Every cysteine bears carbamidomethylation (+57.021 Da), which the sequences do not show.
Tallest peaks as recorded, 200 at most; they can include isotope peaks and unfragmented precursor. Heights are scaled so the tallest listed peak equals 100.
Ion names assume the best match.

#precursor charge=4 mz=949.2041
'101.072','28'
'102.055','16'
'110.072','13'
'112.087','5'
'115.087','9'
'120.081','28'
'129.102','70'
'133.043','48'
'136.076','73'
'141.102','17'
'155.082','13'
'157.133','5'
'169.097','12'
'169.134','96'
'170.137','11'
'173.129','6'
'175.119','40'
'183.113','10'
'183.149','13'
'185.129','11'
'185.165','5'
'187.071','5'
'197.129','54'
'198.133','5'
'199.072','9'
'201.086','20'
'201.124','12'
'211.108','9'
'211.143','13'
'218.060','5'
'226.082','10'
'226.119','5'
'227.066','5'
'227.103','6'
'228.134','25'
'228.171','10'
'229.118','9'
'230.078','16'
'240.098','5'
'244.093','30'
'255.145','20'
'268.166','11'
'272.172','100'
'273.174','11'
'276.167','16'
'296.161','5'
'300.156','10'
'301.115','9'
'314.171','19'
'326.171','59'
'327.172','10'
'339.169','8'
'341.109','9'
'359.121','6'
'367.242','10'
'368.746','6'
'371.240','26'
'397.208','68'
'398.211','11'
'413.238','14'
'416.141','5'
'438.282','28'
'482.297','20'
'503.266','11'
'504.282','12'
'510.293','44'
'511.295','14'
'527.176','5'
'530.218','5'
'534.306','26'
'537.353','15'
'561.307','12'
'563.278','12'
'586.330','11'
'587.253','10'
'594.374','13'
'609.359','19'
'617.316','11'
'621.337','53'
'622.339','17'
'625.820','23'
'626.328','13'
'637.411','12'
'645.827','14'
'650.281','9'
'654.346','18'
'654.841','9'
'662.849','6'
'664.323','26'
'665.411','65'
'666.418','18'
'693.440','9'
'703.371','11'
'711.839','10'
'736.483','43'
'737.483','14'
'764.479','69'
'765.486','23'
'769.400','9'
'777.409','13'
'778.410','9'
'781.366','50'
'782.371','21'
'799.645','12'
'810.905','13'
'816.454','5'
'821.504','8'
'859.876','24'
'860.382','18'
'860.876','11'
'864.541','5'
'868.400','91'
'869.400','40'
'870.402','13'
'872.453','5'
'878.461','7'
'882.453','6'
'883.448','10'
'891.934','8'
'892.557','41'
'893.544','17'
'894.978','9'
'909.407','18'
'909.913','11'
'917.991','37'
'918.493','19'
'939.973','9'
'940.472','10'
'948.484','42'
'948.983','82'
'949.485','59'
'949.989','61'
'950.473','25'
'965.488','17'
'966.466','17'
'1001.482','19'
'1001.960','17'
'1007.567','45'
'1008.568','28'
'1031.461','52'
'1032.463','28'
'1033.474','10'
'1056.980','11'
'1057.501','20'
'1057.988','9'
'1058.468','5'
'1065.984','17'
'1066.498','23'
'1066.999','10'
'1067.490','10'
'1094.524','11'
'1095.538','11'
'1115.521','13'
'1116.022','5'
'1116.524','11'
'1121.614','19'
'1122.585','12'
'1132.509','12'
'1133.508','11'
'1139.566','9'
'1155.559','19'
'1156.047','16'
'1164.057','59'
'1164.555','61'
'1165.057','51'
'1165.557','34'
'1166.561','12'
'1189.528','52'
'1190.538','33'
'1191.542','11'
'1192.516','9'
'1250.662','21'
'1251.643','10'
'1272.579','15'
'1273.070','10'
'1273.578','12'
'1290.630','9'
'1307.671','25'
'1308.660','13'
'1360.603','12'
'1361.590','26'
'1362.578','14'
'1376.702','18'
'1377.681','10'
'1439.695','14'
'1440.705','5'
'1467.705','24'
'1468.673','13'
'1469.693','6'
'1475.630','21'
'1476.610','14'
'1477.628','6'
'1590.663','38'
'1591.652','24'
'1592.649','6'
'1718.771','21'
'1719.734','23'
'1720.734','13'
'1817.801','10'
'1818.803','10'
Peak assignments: 175.119 -> y_1; 272.172 -> y_2; 371.240 -> y_3; 534.306 -> y_4; 621.337 -> y_5; 781.366 -> y_6; 868.400 -> y_7; 1031.461 -> y_8; 1132.509 -> y_9; 1189.528 -> y_10; 1360.603 -> y_12; 1475.630 -> y_13; 1590.663 -> y_14; 1718.771 -> y_15; 859.876 -> y_15^2+; 1817.801 -> y_16; 909.407 -> y_16^2+; 1001.482 -> y_18^2+; 1065.984 -> y_19^2+; 1115.521 -> y_20^2+; 1164.057 -> y_21^2+; 1272.579 -> y_23^2+; 169.097 -> b_2; 438.282 -> b_4; 537.353 -> b_5; 665.411 -> b_6; 764.479 -> b_7; 1007.567 -> b_9; 504.282 -> b_9^2+; 1121.614 -> b_10; 561.307 -> b_10^2+; 1250.662 -> b_11; 625.820 -> b_11^2+; 1307.671 -> b_12; 654.346 -> b_12^2+; 1467.705 -> b_13; 255.145 -> y_2-NH3; 1056.980 -> y_19-H2O^2+; 617.316 -> b_11-NH3^2+; 1290.630 -> b_12-NH3; 645.827 -> b_12-NH3^2+; 141.102 -> a_2; 637.411 -> a_6; 736.483 -> a_7; 157.133 -> internal AL-CO; 169.134 -> internal PV-CO; 183.149 -> internal PL-CO; 185.129 -> internal AL; 187.071 -> internal EG; 197.129 -> internal PV; 201.086 -> internal EA; 201.124 -> internal VE-CO; 211.108 -> internal VE-H2O; 211.143 -> internal PL; 218.060 -> internal GC; 228.134 -> internal VQ; 228.171 -> internal VK; 229.118 -> internal VE; 230.078 -> internal DN; 244.093 -> internal QD; 296.161 -> internal EAL-H2O; 300.156 -> internal VEA; 301.115 -> internal NEG; 314.171 -> internal EAL; 326.171 -> internal PVE; 341.109 -> internal DNE-H2O; 359.121 -> internal DNE; 397.208 -> internal PVEA; 413.238 -> internal VEAL; 416.141 -> internal DNEG; 510.293 -> internal PVEAL; 594.374 -> internal PLRVQ; 609.359 -> internal PVEALV; 693.440 -> internal PLRVQV; 101.072 -> Imm-Q; 102.055 -> Imm-E; 112.087 -> Imm-R-NH3; 133.043 -> Imm-C(cam); 136.076 -> Imm-Y; 170.137 -> internal PV-CO iso1; 198.133 -> internal PV iso1; 273.174 -> y_2 iso1; 327.172 -> internal PVE iso1; 398.211 -> internal PVEA iso1; 511.295 -> internal PVEAL iso1; 622.339 -> y_5 iso1; 626.328 -> b_11^2+ iso1; 654.841 -> b_12^2+ iso1; 666.418 -> b_6 iso1; 737.483 -> a_7 iso1; 765.486 -> b_7 iso1; 782.371 -> y_6 iso1; 860.382 -> y_15^2+ iso1; 860.876 -> y_15^2+ iso2; 869.400 -> y_7 iso1; 870.402 -> y_7 iso2; 909.913 -> y_16^2+ iso1; 1008.568 -> b_9 iso1; 1032.463 -> y_8 iso1; 1033.474 -> y_8 iso2; 1116.022 -> y_20^2+ iso1; 1116.524 -> y_20^2+ iso2; 1133.508 -> y_9 iso1; 1164.555 -> y_21^2+ iso1; 1165.057 -> y_21^2+ iso2; 1165.557 -> y_21^2+ iso3; 1190.538 -> y_10 iso1; 1191.542 -> y_10 iso2; 1273.070 -> y_23^2+ iso1; 1273.578 -> y_23^2+ iso2; 1818.803 -> y_16 iso1
Possible sequences: {"APLRVQVQDNEGCPVEALVKDN[+0.9840]GNGTYSCSYVPR": 0.60, "APLRVQVQDNEGCPVEALVKDNGN[+0.9840]GTYSCSYVPR": 0.40}
Taxon: Homo sapiens
Observed mass: 3792.787 Da

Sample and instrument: The sample was obtained from Homo sapiens. Recorded for this sample: material: peripheral blood mononuclear cells; treatment: inflammatory stimulation plus dexamethasone; extract: nuclear proteins; method: Q Exactive LC-MS/MS. Protease for the digest: trypsin. Fragmentation was done with HCD.